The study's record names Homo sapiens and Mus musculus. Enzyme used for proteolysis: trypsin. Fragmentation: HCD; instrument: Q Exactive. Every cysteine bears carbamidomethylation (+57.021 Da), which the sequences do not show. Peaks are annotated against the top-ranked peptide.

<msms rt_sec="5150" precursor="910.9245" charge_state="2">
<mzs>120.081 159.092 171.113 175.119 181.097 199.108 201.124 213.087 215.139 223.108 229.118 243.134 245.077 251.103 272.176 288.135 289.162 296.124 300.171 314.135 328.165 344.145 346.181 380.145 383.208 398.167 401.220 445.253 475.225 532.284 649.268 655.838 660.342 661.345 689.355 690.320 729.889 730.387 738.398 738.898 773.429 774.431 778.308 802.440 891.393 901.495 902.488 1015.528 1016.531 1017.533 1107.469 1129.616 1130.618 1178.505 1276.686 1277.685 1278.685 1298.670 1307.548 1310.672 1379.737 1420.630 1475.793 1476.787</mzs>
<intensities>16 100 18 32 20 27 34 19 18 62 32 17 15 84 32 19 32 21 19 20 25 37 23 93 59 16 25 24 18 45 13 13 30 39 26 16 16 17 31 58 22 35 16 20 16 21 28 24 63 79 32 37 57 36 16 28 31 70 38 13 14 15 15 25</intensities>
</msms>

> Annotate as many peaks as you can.
159.092 (imm W), 215.139 (b(2)), 383.208 (b(3)-H2O), 401.220 (b(3)), 649.268 (y(5)), 778.308 (y(6)), 891.393 (y(7)), 1107.469 (y(9)), 1178.505 (y(10)), 1307.548 (y(11)), 1420.630 (y(12))

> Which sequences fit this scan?
1. LTWLEASEIEDEEEK [confident]

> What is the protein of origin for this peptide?
Arf-GAP with Rho-GAP domain, ANK repeat and PH domain-containing protein 1 (ARAP1, Q96P48, Homo sapiens), residues 1049 to 1063.

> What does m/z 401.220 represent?
The annotation at m/z 401.220 is b(3), which stands for the first 3 residues (LTW), charge 1+.

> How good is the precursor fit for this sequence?
The calculated m/z equals 910.9255; accordingly, the error equals -1.0 ppm.

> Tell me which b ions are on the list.
b2 and b3.